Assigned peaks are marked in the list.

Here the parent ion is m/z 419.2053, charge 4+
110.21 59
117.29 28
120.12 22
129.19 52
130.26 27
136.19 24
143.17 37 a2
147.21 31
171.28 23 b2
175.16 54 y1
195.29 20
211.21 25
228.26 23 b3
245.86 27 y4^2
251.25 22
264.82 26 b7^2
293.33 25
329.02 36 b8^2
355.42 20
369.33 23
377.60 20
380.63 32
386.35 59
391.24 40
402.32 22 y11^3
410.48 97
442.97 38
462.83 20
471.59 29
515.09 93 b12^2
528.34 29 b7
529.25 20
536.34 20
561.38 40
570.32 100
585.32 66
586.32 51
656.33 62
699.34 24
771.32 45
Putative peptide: LGGGGEGETGRGREGER (0.65)

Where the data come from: In terms of species, the sample is from Mus musculus. Conditions of this sample: material: retina; genotype: RhoP23H/WT heterozygous; health: retinitis pigmentosa model (autosomal dominant). Protein cleavage by trypsin. For these measurements the instrument was Orbitrap Fusion Lumos and fragmentation was done by HCD. Fragment tolerance: 0.5 m/z.